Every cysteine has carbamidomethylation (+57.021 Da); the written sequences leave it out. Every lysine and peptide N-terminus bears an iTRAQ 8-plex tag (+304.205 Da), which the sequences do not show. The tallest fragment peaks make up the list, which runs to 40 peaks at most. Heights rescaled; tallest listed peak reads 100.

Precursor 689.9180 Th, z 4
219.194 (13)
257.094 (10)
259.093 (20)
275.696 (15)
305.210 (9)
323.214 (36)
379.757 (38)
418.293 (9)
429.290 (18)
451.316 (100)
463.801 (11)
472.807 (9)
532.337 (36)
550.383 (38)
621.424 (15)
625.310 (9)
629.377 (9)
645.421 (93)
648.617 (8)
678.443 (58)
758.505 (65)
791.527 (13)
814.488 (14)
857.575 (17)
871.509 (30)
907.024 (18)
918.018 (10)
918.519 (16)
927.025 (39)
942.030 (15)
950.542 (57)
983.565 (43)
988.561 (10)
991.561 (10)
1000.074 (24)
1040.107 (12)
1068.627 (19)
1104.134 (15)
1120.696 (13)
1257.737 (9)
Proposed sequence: LNLLVSANGTVLHSEILGAVK (0.99)
PTMs: only the fixed ones; Elemental formula: C110[13C]14H214N32[15N]2O35; Mass error: +0.3 ppm; Share of listed intensity explained: 82%; Protein's organism: Phaeodactylum tricornutum; Neutral mass: 2755.643 Da
Interpreted peaks:
451.316  y1
550.383  y2
275.696  y2++
621.424  y3
678.443  y4
791.527  y5
1120.696  y8
1257.737  y9
629.377  y9++
814.488  y13++
871.509  y14++
907.024  y15++
950.542  y16++
1000.074  y17++
418.293  b1
532.337  b2
645.421  b3
758.505  b4
857.575  b5
927.025  b15++
983.565  b16++
1040.107  b17++
1068.627  b18++
1104.134  b19++
942.030  y16-NH3++
991.561  y17-NH3++
918.018  b15-H2O++
918.519  b15-NH3++
305.210  intact tag

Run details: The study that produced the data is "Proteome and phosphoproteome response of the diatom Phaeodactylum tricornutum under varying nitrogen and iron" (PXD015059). The sample analysed here came from Phaeodactylum tricornutum. Sample details: material: cells. Peptides were produced with trypsin as the protease. Tandem mass spectra were obtained on LTQ Orbitrap Velos.